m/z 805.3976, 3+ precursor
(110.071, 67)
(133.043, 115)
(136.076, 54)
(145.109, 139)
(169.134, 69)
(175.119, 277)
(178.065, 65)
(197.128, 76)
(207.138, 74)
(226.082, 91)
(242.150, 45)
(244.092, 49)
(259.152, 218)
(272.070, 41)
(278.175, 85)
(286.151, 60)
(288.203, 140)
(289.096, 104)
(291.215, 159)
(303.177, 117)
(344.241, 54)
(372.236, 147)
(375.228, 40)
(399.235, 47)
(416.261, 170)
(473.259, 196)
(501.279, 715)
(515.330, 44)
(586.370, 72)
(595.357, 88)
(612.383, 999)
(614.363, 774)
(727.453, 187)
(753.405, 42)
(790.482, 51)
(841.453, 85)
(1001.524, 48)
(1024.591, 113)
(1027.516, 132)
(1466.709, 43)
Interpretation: (itraq4)-NIELIC(cam)QENEGENDPVLQR
Chance of being right: 99%
Modifications: an iTRAQ 4-plex tag on the N-terminus and carbamidomethylation on C6
Elemental formula: C97[13C]3H164N29[15N]O37S
Error: +1.8 ppm
Cleavages seen: 12 of 18
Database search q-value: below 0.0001
Protein: Microtubule-associated protein RP/EB family member 1 (Mapre1, Q61166)
Peak annotations: 133.043 -> immonium C(cam); 145.109 -> whole tag; 169.134 -> int PV-CO; 175.119 -> y1; 197.128 -> int PV; 226.082 -> int EN-H2O; 242.150 -> int LQ; 244.092 -> int EN; 259.152 -> b1; 286.151 -> y2-NH3; 289.096 -> int C(cam)Q; 303.177 -> y2; 344.241 -> a2; 372.236 -> b2; 399.235 -> y3-NH3; 416.261 -> y3; 501.279 -> b3; 515.330 -> y4; 586.370 -> a4; 595.357 -> y5-NH3; 612.383 -> y5; 614.363 -> b4; 727.453 -> b5; 841.453 -> y7; 1027.516 -> y9

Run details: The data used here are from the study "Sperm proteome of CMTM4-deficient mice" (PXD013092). The material is from Mus musculus. The sample: material: sperm; itraq mix: Cmtm4 knockout and wild type. The peptides come from proteins digested with trypsin. For these measurements the instrument was Q Exactive.